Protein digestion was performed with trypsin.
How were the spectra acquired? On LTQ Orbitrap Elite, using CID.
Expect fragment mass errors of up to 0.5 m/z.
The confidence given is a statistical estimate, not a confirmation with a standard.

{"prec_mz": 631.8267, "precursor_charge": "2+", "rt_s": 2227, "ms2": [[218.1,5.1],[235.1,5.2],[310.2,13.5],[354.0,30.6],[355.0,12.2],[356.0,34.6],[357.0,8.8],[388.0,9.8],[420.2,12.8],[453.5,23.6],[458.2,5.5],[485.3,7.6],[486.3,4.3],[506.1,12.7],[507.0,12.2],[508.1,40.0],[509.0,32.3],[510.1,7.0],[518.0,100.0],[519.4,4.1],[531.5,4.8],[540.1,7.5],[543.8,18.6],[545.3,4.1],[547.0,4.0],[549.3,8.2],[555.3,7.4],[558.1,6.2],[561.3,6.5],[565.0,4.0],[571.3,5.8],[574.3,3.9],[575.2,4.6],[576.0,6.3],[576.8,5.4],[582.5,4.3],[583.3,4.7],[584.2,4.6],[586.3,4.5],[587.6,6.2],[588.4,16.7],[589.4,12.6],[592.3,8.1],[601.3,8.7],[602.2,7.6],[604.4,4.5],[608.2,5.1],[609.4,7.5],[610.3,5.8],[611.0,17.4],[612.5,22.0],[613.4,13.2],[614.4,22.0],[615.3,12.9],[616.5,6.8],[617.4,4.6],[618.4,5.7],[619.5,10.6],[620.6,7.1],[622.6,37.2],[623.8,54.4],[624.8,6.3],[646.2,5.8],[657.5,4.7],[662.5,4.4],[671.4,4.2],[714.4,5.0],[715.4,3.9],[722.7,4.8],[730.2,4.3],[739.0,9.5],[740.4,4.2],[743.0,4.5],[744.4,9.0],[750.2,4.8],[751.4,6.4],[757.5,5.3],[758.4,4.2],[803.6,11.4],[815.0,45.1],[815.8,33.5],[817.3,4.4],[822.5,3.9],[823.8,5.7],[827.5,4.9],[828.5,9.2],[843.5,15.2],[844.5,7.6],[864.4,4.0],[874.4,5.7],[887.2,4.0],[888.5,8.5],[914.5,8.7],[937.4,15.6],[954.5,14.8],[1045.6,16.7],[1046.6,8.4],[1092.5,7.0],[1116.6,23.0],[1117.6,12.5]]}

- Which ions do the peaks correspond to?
  y2 at 218.1 | y4 at 420.2 | y8++ at 453.5 | y9++ at 518.0 | y5 at 549.3 | b5-H2O at 583.3 | b5 at 601.3 | precursor-H2O++ at 622.6 | precursor-NH3++ at 623.8 | y6 at 662.5 | b6 at 714.4 | b7 at 843.5 | b7 isotope at 844.5 | y8-NH3 at 888.5 | b8 at 914.5 | b9 at 1045.6 | b9 isotope at 1046.6 | b10 at 1116.6 | b10 isotope at 1117.6

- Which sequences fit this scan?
  LDESRIEAMAK
Reliability: 99%

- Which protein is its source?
  Gamma-glutamyl phosphate reductase (proA, A0A1E7YMQ7), residues 75 to 85 (shared; other genes: 1).

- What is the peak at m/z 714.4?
  m/z 714.4 is identified as b6, representing the first 6 residues (LDESRI), charge 1+.

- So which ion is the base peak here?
  The ion at m/z 518.0 is y9++, corresponding to the last 9 residues (ESRIEAMAK), charge 2+.

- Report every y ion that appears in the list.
  y2, y4, y5, y6, y8 and y9.